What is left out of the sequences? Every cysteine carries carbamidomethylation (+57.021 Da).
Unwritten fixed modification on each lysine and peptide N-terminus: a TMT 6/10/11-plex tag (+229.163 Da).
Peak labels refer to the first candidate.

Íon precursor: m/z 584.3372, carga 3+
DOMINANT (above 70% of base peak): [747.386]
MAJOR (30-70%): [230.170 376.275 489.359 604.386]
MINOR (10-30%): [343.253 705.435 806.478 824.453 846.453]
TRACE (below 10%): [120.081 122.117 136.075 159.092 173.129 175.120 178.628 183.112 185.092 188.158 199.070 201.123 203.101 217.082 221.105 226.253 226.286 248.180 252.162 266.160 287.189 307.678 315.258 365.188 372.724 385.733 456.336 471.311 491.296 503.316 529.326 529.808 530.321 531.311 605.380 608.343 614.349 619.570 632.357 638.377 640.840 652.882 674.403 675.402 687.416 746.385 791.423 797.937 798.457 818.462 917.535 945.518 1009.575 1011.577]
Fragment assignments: 120.081 -> Imm-F, 173.129 -> int. VT-28, 183.112 -> int. VT-18, 185.092 -> int. TT-18, 199.070 -> int. TD-18, 201.123 -> int. VT, 203.101 -> int. TT, 217.082 -> int. TD, 230.170 -> intact tag, 287.189 -> b1, 376.275 -> y1, 489.359 -> y2, 503.316 -> a3, 531.311 -> b3, 604.386 -> y3, 614.349 -> b4-18, 632.357 -> b4, 687.416 -> y4-18, 705.435 -> y4, 747.386 -> b5, 806.478 -> y5, 818.462 -> a6, 846.453 -> b6, 945.518 -> b7
Best hit: GPFTDVVTTN(deam)LK (prob. 99%)
Modifications: deamidation on N10
Elemental formula: C74[13C]8H133N15[15N]2O24
Mass error: -1.2 ppm
Intensity explained: 69%
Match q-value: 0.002
Neutral mass: 1749.990 Da

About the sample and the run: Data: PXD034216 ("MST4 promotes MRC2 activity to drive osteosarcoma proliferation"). Organism(s): Homo sapiens. Sample details: strain: SaOS-2; material: osteosarcoma cells; tmt mix: MST4 overexpression and empty vector control, three replicates each. The proteins underwent trypsin digestion. Setup: Orbitrap Fusion, HCD.